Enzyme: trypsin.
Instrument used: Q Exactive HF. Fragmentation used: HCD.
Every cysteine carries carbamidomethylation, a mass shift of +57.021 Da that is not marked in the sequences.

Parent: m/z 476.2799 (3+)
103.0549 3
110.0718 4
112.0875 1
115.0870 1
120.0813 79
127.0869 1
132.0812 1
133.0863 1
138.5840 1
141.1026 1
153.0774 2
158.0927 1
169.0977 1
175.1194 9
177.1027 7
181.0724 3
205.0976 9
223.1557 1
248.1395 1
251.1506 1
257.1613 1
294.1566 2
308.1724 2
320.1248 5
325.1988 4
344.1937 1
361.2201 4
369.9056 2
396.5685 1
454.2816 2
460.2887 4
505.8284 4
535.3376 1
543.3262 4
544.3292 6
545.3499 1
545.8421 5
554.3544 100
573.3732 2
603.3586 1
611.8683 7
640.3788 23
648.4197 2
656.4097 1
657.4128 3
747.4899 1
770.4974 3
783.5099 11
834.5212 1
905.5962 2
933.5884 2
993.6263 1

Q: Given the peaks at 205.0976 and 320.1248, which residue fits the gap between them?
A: The residue matching the gap of 115.0272 is aspartate (D), residue mass 115.0269.

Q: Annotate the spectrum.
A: 175.1194 [y1 +R], 361.2201 [y3 +SV], 460.2887 [y4 +V], 573.3732 [y5 +L], 783.5099 [y7 +PL], 505.8284 [y9(2+) +AR], 554.3544 [y10(2+) +P], 369.9056 [y10(3+)], 611.8683 [y11(2+) +D], 640.3788 [y12(2+) +G], 205.0976 [b2 +FG], 320.1248 [b3 +D], 158.0927 [y1-17], 257.1613 [y2-17], 344.1937 [y3-17], 993.6263 [y9-17], 545.3499 [y10-18(2+)], 545.8421 [y10-17(2+)], 603.3586 [y11-17(2+)], 177.1027 [a2], 141.1026 [int. PA-28], 169.0977 [int. PA], 325.1988 [int. PAR], 535.3376 [int. PARPL], 648.4197 [int. PARPLL], 112.0875 [Imm-R-17], 120.0813 [Imm-F]

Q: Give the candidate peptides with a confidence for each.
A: FGDPARPLLVSVR
Probability correct: 99%
Competing matches: nothing close